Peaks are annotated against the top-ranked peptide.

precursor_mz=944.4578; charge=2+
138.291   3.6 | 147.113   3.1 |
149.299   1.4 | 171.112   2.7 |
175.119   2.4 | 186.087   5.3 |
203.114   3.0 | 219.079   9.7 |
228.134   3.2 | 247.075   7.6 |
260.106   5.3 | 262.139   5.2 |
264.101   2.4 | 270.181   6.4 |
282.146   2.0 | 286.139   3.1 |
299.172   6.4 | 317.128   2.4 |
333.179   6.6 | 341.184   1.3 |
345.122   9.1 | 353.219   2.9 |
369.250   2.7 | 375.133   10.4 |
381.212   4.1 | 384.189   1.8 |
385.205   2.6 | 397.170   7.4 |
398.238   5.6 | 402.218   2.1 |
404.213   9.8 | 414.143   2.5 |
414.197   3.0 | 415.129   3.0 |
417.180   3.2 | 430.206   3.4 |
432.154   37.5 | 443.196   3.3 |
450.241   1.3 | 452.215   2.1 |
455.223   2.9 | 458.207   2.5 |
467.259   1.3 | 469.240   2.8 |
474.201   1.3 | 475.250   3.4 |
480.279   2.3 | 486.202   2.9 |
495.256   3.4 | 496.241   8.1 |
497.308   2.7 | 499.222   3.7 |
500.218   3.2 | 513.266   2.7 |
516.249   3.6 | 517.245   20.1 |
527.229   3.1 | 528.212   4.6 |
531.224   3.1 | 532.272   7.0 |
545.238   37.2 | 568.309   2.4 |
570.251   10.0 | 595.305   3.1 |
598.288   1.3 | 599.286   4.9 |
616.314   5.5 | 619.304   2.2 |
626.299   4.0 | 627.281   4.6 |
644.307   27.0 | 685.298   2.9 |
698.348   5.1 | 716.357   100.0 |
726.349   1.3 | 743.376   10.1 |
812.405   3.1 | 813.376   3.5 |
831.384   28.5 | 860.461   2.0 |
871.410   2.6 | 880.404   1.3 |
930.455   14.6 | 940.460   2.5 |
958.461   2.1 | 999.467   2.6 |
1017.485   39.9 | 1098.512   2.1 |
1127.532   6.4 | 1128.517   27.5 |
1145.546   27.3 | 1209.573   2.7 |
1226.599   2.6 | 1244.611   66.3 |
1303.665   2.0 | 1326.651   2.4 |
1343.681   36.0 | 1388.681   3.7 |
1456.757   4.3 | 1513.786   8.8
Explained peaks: 147.113: y1 | 171.112: int GL | 186.087: int QG | 219.079: a2 | 228.134: int VQ | 247.075: b2 | 260.106: int MQ | 262.139: y2 | 270.181: int GLV | 299.172: int QGL | 317.128: int MQG | 333.179: y3 | 369.250: int GLVV | 375.133: b3 | 384.189: int PSGAA | 398.238: int QGLV | 404.213: y4 | 414.143: b4-18 | 415.129: b4-17 | 432.154: b4 | 455.223: int PSGAAA | 475.250: y5 | 517.245: a5 | 527.229: b5-18 | 528.212: b5-17 | 532.272: y6 | 545.238: b5 | 616.314: a6 | 619.304: y7 | 626.299: b6-18 | 627.281: b6-17 | 644.307: b6 | 698.348: y8-18 | 716.357: y8 | 726.349: b7-17 | 743.376: b7 | 813.376: y9-18 | 831.384: y9 | 930.455: y10 | 940.460: b9-18 | 958.461: b9 | 999.467: y11-18 | 1017.485: y11 | 1127.532: y12-18 | 1128.517: y12-17 | 1145.546: y12 | 1226.599: y13-18 | 1244.611: y13 | 1326.651: y14-17 | 1343.681: y14 | 1456.757: y15 | 1513.786: y16
Leading candidate: DMQGLVVQSVDPSGAAADK
Confidence in the match: confident
Could also be: none in contention
Modified residues: none
Calculated monoisotopic mass: 1886.9044 Da
Matched intensity: 81%
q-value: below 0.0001
Source protein: Probable periplasmic serine endoprotease DegP-like (Pden_1382, A1B1T9)
Residues: 441-459
Order not shown by the fragments: D1-M2

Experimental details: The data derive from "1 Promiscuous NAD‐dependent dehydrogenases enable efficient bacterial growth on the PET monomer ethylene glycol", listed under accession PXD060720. The sample originates from Paracoccus denitrificans SD1. Cell pellets lysed in detergent with heat and sonication, reduced (TCEP), alkylated (iodoacetamide), SP3 cleanup and tryptic digest, C18 desalting; nanoLC C18 reversed-phase, Orbitrap, data-independent acquisition. Conditions of this sample: material: cells. Protease for the digest: trypsin. Spectra were recorded on Orbitrap Exploris 480 using HCD fragmentation.